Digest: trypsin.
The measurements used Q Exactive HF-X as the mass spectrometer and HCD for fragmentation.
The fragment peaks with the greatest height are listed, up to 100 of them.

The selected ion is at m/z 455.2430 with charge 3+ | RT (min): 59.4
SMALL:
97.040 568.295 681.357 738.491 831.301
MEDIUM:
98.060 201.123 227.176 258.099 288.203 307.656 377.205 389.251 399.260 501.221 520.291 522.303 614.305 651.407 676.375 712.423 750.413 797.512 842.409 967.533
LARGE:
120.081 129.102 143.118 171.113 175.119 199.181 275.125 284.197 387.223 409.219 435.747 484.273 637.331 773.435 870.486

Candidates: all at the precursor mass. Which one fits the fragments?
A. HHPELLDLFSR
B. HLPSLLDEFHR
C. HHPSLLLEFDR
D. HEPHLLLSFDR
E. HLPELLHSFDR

Best fit: A
How many b and y ions match? 10 for A, 1 for B, 2 for C, 6 for D and 1 for E.

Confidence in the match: 0.99
Fragment assignments:
120.081: imm(F)
175.119: y1
275.125: b2
307.656: b5^2
409.219: y3
501.221: b4
522.303: y4
568.295: internal PELLD
614.305: b5
637.331: y5
750.413: y6
842.409: b7